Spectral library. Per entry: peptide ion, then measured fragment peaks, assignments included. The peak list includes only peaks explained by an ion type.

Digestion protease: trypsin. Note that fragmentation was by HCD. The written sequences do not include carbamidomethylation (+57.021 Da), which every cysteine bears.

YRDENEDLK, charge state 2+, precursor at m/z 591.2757
> 147.113 23 y1
> 242.187 4 y2-18
> 260.197 35 y2
> 303.145 5 b2-17
> 320.172 1 b2
> 375.224 4 y3
> 435.202 3 b3
> 453.167 2 b7-17^2
> 461.682 1 b7^2
> 564.244 3 b4
> 582.272 5 prec-18^2
> 678.280 7 b5
> 779.333 4 a6
> 807.323 10 b6
> 862.375 2 y7
> 905.334 5 b7-17
> 922.354 100 b7
> 1035.442 11 b8
Reliability: fairly confident